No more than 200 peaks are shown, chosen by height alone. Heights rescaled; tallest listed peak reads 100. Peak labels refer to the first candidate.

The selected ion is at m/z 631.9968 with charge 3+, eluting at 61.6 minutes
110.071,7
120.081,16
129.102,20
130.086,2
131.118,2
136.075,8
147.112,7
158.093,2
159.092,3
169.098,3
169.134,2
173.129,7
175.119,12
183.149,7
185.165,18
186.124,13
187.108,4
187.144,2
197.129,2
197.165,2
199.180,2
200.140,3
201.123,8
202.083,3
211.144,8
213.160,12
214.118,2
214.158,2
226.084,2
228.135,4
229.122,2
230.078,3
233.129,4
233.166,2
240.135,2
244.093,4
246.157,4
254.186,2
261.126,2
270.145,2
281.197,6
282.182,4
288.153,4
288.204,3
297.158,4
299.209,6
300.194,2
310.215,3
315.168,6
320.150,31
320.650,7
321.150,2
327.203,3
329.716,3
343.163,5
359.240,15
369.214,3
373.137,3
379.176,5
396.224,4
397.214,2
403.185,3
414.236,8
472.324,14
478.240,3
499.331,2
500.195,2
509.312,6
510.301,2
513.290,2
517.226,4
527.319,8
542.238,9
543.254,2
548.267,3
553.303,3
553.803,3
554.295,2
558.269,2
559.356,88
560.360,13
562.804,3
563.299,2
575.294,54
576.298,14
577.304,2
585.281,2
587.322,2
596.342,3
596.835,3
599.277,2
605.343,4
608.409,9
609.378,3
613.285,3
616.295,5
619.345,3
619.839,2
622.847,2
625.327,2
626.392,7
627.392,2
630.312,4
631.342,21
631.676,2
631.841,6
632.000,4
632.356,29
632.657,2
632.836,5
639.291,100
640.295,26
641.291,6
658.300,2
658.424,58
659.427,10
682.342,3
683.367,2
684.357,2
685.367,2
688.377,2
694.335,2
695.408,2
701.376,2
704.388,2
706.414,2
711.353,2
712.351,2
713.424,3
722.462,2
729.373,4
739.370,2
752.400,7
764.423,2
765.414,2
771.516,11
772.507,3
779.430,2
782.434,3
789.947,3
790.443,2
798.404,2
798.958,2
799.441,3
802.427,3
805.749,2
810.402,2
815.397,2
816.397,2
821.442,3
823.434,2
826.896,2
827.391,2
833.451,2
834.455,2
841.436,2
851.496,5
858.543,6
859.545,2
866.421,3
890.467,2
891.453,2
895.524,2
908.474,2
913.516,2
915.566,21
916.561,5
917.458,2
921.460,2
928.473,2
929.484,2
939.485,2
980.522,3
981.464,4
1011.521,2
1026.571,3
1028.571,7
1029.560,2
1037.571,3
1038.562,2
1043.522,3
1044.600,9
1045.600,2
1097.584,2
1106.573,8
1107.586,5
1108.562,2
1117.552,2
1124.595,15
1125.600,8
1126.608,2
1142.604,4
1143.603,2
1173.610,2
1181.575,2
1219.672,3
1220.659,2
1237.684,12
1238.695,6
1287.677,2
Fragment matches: y5 (639.291) | y5-CH4SO (575.294) | y5++ (320.150) | y5 isotope (640.295) | a2 (185.165) | b11-H2O (1124.595) | y5-CH4SO isotope (576.298) | b2 (213.160) | y1 (175.119) | b12-H2O (1237.684) | y4 (542.238) | b11-H2O isotope (1125.600) | b5 (527.319) | b4 (414.236) | immonium Y (136.075) | y5++ isotope (320.650) | b6 (626.392) | b10 (1028.571) | b12-H2O isotope (1238.695) | b5-H2O (509.312) | LNS internal (315.168) | a3 (299.209) | y3 (379.176) | LDN internal (343.163) | b4-H2O (396.224) | b11 (1142.604) | y5-CH4SO++ (288.153) | LNS-H2O internal (297.158) | precursor+++ (632.000) | SIV-H2O internal (282.182) | y8 (981.464) | y7 (866.421) | SSLD internal (403.185) | b3 (327.203) | b8-H2O (782.434) | b7 (713.424) | y4-CH4SO (478.240) | y7-CH4SO (802.427) | y6-CH4SO (688.377) | b9-H2O (895.524) | y5++ 2nd isotope (321.150) | b6 isotope (627.392) | y5-CH4SO 2nd isotope (577.304) | SIV internal (300.194) | b10-NH3 (1011.521) | b4-NH3 (397.214) | y10 (1181.575) | b11-H2O 2nd isotope (1126.608) | b11 isotope (1143.603) | b7-H2O (695.408) | b5-NH3 (510.301) | y1-NH3 (158.093)
Candidate peptides:
1. VLNSIVSSLDNIPYGM(ox)R: secure, 99%
Mods: oxidation on M16 | Elemental formula: C82H136N22O27S | Monoisotopic mass: 1892.9666 Da | Precursor error: +1.0 ppm | Matched intensity: 39% | Cleavages seen: 13 of 16 | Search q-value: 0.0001 | Order taken from the database: V1-L2, S8-L9, G15-M16

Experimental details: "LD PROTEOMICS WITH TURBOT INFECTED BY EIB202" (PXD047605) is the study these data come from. The material is from Scophthalmus maximus. Conditions of this sample: material: liver lipid droplets; time: 48 hours post-injection; treatment: PBS injection (control). The protease here was trypsin. Fragmentation by HCD; spectra measured on Q Exactive HF.